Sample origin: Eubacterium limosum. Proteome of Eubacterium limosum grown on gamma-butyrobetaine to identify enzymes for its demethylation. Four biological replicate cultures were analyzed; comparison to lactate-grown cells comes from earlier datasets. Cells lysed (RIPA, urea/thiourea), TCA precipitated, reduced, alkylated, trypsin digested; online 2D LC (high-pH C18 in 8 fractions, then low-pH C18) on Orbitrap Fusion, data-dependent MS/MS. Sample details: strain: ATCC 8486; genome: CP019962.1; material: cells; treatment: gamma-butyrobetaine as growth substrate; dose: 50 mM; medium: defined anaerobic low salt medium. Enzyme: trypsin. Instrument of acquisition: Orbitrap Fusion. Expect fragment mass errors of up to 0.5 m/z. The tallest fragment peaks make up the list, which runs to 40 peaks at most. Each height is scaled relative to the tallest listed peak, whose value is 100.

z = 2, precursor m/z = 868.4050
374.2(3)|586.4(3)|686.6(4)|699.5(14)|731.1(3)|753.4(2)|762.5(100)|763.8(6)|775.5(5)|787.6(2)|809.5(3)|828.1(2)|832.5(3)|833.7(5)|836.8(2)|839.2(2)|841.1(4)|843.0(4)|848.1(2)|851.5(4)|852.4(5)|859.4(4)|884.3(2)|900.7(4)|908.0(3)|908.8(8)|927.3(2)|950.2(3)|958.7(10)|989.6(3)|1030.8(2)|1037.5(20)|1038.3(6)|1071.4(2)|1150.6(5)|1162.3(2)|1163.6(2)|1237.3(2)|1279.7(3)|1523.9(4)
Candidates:
1. VIPFELPMGEGEDM(ox)R [80%]
2. VIPFELPM(ox)GEGEDMR [10%]
Neutral mass: 1734.795 Da
Explained peaks (best match): 809.5: y7, 1037.5: y9, 1150.6: y10, 1279.7: y11, 1523.9: y13, 762.5: y13(2+), 586.4: b5, 699.5: b6, 1038.3: y9 iso1